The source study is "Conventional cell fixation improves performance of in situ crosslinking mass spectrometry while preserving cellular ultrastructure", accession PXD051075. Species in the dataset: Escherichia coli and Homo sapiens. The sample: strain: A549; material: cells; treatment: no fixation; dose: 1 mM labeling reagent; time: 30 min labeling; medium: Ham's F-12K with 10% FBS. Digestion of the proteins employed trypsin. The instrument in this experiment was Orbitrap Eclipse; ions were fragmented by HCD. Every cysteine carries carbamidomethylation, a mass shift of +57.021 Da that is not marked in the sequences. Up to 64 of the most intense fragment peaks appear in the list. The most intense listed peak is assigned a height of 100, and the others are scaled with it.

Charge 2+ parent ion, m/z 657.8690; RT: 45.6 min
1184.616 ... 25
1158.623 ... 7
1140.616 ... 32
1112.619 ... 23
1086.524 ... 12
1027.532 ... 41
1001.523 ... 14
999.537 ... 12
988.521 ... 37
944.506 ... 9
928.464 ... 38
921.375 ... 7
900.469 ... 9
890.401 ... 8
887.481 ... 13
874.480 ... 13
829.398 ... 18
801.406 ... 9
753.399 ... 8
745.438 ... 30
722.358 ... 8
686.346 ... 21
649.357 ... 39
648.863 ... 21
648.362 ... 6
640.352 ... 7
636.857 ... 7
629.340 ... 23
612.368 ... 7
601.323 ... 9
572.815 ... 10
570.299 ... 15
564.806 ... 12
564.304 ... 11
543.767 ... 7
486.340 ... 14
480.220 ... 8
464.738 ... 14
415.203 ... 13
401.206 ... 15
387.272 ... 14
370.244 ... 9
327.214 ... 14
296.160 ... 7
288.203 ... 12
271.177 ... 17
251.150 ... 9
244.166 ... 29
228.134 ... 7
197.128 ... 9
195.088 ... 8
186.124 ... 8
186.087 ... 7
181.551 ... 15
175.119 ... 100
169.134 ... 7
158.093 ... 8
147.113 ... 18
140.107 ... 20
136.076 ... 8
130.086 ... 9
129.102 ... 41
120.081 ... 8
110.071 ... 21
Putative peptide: IGRNECVVVIR [very strong, 99%]
PTMs: only the fixed ones | Error: -0.3 ppm | From protein: Eukaryotic translation initiation factor 2 subunit 1 (EIF2S1, P05198) | Position in protein: 65-75 | Measured neutral mass: 1313.723 Da | Order not fixed by the main ion series: C6-V7
Fragment matches:
175.119	y1+
288.203	y2+
387.272	y3+
486.340	y4+
745.438	y6+
874.480	y7+
988.521	y8+
572.815	y9++
601.323	y10++
327.214	b3+
570.299	b5+
829.398	b7+
415.203	b7++
928.464	b8+
464.738	b8++
1027.532	b9+
1140.616	b10+
158.093	y1-NH3+
271.177	y2-NH3+
370.244	y3-NH3+
564.304	y9-NH3++
1184.616	y10-NH3+
801.406	a7+
900.469	a8+
999.537	a9+
1112.619	a10+
648.863	precursor-H2O++
649.357	precursor-NH3++
564.806	y9-NH3++ 13C